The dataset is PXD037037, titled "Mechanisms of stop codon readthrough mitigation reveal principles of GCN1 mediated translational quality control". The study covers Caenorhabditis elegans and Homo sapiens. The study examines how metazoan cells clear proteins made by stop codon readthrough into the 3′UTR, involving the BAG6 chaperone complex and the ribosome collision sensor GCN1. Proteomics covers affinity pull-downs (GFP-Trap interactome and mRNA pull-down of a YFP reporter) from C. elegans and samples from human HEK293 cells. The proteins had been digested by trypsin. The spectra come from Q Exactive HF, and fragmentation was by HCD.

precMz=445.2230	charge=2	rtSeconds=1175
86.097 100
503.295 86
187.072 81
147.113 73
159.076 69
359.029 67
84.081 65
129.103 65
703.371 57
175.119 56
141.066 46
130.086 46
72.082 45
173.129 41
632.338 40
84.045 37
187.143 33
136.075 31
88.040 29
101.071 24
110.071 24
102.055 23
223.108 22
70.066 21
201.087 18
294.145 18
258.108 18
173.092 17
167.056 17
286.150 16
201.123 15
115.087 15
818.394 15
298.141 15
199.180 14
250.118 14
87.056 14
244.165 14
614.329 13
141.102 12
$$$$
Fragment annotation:
84.045  imm. E-H2O
86.097  imm. L/I
88.040  imm. D
101.071  imm. Q
102.055  imm. E
159.076  a2
175.119  y1
187.072  b2
258.108  b3
286.150  y2-NH3
503.295  y4
614.329  y5-H2O
632.338  y5
703.371  y6
818.394  y7
Candidates, best first:
1) ADAESLQR | 99%
Modified residues: none; Chemical formula: C35H60N12O15; Calculated monoisotopic mass: 888.4301 Da; Backbone bonds with an ion: 5 of 7; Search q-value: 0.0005; Protein: Threonine--tRNA ligase, cytoplasmic (tars-1, P52709); Residues whose order the peaks leave open: S5-Q7